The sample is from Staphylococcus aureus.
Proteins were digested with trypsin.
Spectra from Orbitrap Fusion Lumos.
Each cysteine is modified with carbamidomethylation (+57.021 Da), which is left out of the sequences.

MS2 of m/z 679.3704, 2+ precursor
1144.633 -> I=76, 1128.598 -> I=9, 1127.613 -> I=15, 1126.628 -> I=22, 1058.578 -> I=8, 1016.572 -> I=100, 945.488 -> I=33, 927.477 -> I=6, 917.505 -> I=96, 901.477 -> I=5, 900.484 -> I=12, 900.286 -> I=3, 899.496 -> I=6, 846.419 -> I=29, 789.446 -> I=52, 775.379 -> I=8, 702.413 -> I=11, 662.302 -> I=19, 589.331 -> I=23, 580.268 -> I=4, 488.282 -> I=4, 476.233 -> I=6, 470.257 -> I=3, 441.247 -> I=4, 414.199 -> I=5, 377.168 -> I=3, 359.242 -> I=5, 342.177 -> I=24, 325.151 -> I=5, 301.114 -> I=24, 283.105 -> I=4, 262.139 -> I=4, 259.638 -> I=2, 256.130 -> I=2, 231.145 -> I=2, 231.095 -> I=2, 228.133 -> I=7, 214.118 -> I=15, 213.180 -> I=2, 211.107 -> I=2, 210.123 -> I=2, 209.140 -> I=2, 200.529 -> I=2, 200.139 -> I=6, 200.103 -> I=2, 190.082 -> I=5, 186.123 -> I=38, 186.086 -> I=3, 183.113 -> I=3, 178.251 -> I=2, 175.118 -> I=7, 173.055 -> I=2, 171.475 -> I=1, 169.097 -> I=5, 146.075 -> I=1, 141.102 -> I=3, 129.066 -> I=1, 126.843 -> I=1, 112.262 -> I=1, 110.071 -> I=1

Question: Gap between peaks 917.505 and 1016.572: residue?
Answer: The spacing of 99.067 matches valine (V), whose residue mass is 99.068.

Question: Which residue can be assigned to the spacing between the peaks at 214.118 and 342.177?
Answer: Here the gap is 128.059, a match for glutamine (Q) with its residue mass of 128.059.

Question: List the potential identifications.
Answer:
1) NVQVQSLTEAIR (confidence 90%)

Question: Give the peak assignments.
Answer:
y1 175.12
a2 186.12
int. VQ-28 200.14
b2 214.12
int. VQ 228.13
b3-17 325.15
b3 342.18
y3 359.24
b4 441.25
y4 488.28
y5 589.33
y6 702.41
y7 789.45
y8-18 899.50
y8-17 900.48
y8 917.51
y9 1016.57
y10-18 1126.63
y10-17 1127.61
y10 1144.63

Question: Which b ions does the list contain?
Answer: b2, b3 and b4.

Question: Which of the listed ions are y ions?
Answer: y1, y3, y4, y5, y6, y7, y8, y9 and y10.

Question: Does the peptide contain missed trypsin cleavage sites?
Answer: No site was missed.